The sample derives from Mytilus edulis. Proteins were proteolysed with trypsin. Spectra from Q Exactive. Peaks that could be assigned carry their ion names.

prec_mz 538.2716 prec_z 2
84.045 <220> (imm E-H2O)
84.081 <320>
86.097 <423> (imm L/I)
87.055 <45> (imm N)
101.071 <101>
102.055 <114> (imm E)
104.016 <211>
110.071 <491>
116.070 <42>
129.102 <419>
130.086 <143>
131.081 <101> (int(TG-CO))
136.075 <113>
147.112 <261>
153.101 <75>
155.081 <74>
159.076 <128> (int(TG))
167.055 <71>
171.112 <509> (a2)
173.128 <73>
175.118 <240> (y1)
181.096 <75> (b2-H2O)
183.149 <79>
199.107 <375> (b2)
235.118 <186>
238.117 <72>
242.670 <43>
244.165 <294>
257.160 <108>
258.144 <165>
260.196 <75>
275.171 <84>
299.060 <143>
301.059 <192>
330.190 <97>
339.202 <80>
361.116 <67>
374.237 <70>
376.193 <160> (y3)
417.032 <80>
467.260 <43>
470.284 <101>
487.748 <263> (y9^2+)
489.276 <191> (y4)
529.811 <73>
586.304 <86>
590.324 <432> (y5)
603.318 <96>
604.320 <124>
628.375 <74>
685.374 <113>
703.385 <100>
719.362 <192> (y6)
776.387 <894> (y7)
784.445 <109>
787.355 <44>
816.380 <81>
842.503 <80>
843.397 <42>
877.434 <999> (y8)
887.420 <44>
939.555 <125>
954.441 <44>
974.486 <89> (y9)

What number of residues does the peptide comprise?
10 residues in total.

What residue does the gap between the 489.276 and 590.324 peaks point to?
The gap comes to 101.048. The residue that fits is threonine (T), residue mass 101.048.

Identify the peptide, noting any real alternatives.
TPTGETLSNR
Probability correct: 99%
Not ruled out: none close

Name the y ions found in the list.
y1, y3, y4, y5, y6, y7, y8 and y9.

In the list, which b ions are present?
b2.